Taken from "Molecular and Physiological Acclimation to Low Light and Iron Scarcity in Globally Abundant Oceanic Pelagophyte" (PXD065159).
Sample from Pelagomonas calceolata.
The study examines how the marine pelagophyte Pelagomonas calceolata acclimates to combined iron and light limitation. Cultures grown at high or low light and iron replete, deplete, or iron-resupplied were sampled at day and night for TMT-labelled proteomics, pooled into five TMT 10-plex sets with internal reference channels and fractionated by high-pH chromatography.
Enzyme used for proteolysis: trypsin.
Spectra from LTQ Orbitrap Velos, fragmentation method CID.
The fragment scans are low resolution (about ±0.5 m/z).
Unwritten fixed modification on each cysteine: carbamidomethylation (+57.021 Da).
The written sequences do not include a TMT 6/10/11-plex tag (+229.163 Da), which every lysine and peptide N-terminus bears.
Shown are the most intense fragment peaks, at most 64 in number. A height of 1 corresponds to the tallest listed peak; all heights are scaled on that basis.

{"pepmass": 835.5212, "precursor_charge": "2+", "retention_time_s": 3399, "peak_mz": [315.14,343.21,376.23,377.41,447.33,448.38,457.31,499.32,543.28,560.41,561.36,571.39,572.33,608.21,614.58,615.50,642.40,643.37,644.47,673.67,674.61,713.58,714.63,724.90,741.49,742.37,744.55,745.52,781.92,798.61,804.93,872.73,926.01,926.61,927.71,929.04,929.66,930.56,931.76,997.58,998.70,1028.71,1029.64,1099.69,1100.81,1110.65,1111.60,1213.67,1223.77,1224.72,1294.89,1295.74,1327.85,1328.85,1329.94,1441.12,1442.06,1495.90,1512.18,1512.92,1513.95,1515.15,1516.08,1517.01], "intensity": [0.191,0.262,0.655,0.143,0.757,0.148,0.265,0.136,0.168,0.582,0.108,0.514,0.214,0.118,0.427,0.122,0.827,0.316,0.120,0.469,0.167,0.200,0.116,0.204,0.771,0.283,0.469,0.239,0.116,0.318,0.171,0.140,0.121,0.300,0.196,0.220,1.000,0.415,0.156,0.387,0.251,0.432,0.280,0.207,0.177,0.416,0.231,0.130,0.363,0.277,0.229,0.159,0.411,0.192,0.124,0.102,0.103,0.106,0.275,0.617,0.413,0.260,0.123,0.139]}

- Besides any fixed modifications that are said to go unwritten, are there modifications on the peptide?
  Negative.

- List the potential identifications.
  INNAVGQALLAK - 0.99

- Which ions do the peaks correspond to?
  376.23 y1 | 447.33 y2 | 560.41 y3 | 673.67 y4 | 744.55 y5 | 872.73 y6 | 929.66 y7 | 1028.71 y8 | 1099.69 y9 | 1213.67 y10 | 1327.85 y11 | 343.21 b1 | 457.31 b2 | 571.39 b3 | 642.40 b4 | 741.49 b5 | 798.61 b6 | 926.61 b7 | 997.58 b8 | 1110.65 b9 | 1223.77 b10 | 1294.89 b11 | 713.58 a5 | 377.41 y1 M+1 | 448.38 y2 M+1 | 561.36 y3 M+1 | 572.33 b3 M+1 | 643.37 b4 M+1 | 674.61 y4 M+1 | 742.37 b5 M+1 | 745.52 y5 M+1 | 927.71 b7 M+1 | 930.56 y7 M+1 | 998.70 b8 M+1 | 1029.64 y8 M+1 | 1100.81 y9 M+1 | 1111.60 b9 M+1 | 1224.72 b10 M+1 | 1295.74 b11 M+1 | 1328.85 y11 M+1